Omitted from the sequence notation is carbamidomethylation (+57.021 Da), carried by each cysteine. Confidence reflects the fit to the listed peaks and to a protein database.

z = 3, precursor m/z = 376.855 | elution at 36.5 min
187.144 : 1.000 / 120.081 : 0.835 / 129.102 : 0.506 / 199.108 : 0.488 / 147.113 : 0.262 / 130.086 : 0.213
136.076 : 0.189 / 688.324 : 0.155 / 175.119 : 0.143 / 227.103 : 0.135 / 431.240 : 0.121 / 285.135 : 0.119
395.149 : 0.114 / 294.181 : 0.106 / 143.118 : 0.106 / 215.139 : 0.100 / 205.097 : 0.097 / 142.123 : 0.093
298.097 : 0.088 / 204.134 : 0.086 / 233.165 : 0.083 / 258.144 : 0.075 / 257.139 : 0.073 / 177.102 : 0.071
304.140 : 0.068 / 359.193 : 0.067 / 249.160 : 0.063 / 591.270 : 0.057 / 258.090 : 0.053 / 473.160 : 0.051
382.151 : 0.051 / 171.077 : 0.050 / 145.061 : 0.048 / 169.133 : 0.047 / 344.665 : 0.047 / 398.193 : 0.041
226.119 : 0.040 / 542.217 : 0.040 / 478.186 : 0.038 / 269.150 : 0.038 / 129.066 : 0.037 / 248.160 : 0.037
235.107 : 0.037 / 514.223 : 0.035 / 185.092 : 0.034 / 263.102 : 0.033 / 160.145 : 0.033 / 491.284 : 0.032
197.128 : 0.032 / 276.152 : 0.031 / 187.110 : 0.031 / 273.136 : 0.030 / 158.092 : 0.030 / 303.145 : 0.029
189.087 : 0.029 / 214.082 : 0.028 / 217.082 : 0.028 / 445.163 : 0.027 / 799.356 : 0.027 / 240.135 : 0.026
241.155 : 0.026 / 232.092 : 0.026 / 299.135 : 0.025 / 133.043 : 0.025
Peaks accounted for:
y1 +K: 147.11
y2 +F: 294.18
y3 +H: 431.24
y4 +C: 591.27
y5 +P: 688.32
y5 2+: 344.67
b2 +TL: 215.14
y1-H2O: 129.10
y1-NH3: 130.09
y6-H2O: 799.36
b2-H2O: 197.13
a2: 187.14
int PE-CO: 199.11
int PE: 227.10
int HF-CO: 257.14
int PC: 258.09
int HF: 285.14
int CH: 298.10
int PCH: 395.15
int CHF: 445.16
int PCHF: 542.22
F immonium: 120.08
C(cam) immonium: 133.04
Putative IDs: {"TLPEPCHFK": "very high, 99%"}
Modifications: only the fixed ones | Chemical formula: C51H77N13O14S | Calculated monoisotopic mass: 1127.5434 Da | Cleavages seen: 6 of 8 | Measured neutral mass: 1127.543 Da | Order not fixed by the main ion series: T1-L2, P3-E4

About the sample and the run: Protease: trypsin. Data acquired on Q Exactive.